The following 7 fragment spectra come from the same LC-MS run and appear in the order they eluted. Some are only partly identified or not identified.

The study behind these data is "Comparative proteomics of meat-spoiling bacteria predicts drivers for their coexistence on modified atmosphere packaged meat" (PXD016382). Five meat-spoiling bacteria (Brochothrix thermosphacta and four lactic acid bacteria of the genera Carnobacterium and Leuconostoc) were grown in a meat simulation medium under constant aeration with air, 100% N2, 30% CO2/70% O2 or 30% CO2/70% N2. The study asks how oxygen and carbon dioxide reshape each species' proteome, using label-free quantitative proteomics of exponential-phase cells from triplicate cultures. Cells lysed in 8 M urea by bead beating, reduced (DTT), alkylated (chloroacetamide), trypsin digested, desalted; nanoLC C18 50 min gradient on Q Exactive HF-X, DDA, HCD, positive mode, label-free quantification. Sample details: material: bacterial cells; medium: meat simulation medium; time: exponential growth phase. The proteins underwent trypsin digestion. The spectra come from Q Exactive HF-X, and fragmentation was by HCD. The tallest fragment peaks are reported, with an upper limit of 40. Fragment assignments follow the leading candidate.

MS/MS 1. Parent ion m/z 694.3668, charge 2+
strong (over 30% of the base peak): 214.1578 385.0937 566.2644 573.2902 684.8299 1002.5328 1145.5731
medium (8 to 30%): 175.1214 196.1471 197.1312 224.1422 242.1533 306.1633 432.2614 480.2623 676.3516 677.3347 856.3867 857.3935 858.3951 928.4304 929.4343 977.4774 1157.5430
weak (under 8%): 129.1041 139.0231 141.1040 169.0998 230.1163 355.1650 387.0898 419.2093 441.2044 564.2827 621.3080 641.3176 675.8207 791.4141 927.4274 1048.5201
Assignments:
m/z 129.1041: y1-H2O
m/z 214.1578: a2
m/z 224.1422: b2-H2O
m/z 242.1533: b2
m/z 355.1650: internal PAGE
m/z 564.2827: y11-H2O 2+
m/z 573.2902: y11 2+
m/z 621.3080: y5
m/z 791.4141: y7
m/z 977.4774: y9
m/z 1048.5201: y10
m/z 1145.5731: y11
Potential peptides:
  QLPAGEGISYSHK isolated at M+1 [probable, 90%]

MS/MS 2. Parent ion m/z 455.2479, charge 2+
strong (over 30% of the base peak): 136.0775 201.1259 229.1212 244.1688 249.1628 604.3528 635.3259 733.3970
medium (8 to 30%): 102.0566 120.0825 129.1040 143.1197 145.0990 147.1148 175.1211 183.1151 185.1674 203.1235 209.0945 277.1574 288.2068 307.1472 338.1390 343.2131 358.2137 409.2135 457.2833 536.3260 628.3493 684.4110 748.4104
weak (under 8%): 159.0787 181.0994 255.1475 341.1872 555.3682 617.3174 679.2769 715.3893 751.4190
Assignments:
m/z 120.0825: immonium F
m/z 159.0787: b2
m/z 175.1211: y1
m/z 288.2068: y2
m/z 536.3260: y4
m/z 751.4190: y6
Potential peptides:
  TGSQTFLR [favoured, 70%]

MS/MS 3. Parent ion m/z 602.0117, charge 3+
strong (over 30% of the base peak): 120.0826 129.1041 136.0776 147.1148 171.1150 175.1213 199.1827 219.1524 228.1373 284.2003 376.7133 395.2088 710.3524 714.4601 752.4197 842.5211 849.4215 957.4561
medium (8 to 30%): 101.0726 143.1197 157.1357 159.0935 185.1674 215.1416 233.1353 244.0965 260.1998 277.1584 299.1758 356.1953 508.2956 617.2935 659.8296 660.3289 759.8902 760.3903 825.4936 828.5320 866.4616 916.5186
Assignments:
m/z 101.0726: immonium Q
m/z 129.1041: y1-H2O
m/z 136.0776: immonium Y
m/z 147.1148: y1
m/z 244.0965: internal N[Deamidated]GA
m/z 260.1998: y2
m/z 356.1953: internal NLQ
m/z 714.4601: y6
m/z 825.4936: y7-NH3
m/z 842.5211: y7
m/z 849.4215: b8
Potential peptides:
  IKN[Deamidated]GAYSNLQLNQVIK [favoured, 70%]
  IKNGAYSN[Deamidated]LQLNQVIK [outside chance, 15%]

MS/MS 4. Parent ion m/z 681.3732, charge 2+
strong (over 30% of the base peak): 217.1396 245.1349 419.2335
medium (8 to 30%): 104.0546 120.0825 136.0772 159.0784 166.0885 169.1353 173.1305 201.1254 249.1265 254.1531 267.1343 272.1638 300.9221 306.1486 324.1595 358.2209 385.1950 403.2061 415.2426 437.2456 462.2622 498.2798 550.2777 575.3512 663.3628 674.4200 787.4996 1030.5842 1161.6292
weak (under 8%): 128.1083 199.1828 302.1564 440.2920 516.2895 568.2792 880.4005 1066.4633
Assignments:
m/z 104.0546: immonium M
m/z 173.1305: a2
m/z 201.1254: b2
m/z 462.2622: y4
m/z 575.3512: y5
m/z 674.4200: y6
m/z 787.4996: y7
m/z 1030.5842: y9
m/z 1161.6292: y10
Potential peptides:
  VTMDQIVISLDK [probable, 85%]

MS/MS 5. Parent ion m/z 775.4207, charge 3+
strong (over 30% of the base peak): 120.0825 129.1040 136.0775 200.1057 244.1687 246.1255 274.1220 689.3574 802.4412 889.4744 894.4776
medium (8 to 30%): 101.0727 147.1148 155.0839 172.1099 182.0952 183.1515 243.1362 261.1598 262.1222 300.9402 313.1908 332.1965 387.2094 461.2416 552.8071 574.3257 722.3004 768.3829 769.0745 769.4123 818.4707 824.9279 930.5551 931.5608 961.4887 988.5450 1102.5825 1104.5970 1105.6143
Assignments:
m/z 101.0727: a1
m/z 120.0825: immonium F
m/z 129.1040: y1-H2O
m/z 136.0775: immonium Y
m/z 147.1148: y1
m/z 172.1099: a2
m/z 182.0952: b2-H2O
m/z 200.1057: b2
m/z 243.1362: internal LE
m/z 261.1598: y2
m/z 262.1222: internal FN
m/z 313.1908: b3
m/z 332.1965: y3
m/z 461.2416: y4
m/z 574.3257: y5
m/z 689.3574: y6
m/z 769.4123: p-NH3 3+
m/z 802.4412: y7
m/z 889.4744: y8
m/z 988.5450: y9
m/z 1102.5825: y10
Potential peptides:
  QAIIDKLEYFNVSLDIEANK isolated at M+1 [secure, 99%]

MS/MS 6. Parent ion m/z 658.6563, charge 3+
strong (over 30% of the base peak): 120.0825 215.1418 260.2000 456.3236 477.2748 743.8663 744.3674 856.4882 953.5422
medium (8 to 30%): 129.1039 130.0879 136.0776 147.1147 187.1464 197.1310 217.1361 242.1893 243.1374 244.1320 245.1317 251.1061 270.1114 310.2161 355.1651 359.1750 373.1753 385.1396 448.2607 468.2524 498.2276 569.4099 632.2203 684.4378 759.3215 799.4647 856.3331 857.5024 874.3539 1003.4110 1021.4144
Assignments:
m/z 120.0825: immonium F
m/z 129.1039: y1-H2O
m/z 130.0879: y1-NH3
m/z 136.0776: immonium Y
m/z 147.1147: y1
m/z 197.1310: internal PV
m/z 215.1418: a2
m/z 217.1361: internal FP-CO
m/z 242.1893: y2-H2O
m/z 243.1374: b2
m/z 245.1317: internal FP
m/z 260.2000: y2
m/z 270.1114: internal PGD
m/z 310.2161: internal IPV
m/z 385.1396: internal PGDD
m/z 456.3236: y4
m/z 477.2748: y9 2+
m/z 498.2276: internal PGDDI
m/z 569.4099: y5
m/z 684.4378: y6
m/z 759.3215: b6
m/z 799.4647: y7
m/z 856.3331: b7-H2O
m/z 856.4882: y8
m/z 874.3539: b7
m/z 953.5422: y9
m/z 1003.4110: b8-H2O
m/z 1021.4144: b8
Potential peptides:
  ELLSEYDFPGDDIPVLK, carrying an aluminium ion in place of three protons (+23.958 Da) at an undetermined site [probable, 90%]

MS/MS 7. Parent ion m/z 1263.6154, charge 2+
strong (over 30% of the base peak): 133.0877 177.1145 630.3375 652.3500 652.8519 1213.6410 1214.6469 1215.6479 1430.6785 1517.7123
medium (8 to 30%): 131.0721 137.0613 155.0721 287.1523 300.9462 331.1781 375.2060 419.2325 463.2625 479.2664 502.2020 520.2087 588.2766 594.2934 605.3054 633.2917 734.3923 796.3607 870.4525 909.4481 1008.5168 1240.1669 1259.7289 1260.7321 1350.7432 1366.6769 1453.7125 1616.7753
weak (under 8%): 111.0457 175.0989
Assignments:
m/z 463.2625: internal YLVS
m/z 479.2664: y4
m/z 502.2020: b5-H2O
m/z 520.2087: b5
m/z 594.2934: y5
m/z 633.2917: b6
m/z 796.3607: b7
m/z 870.4525: y7
m/z 909.4481: b8
m/z 1008.5168: b9
m/z 1366.6769: y12-CH4SO
m/z 1430.6785: y12
m/z 1453.7125: y13-CH4SO
m/z 1517.7123: y13
m/z 1616.7753: y14
Potential peptides:
  AGEFDLYLVSPQTSM[Oxidation]YLDGFQK isolated at M+1 [probable, 90%]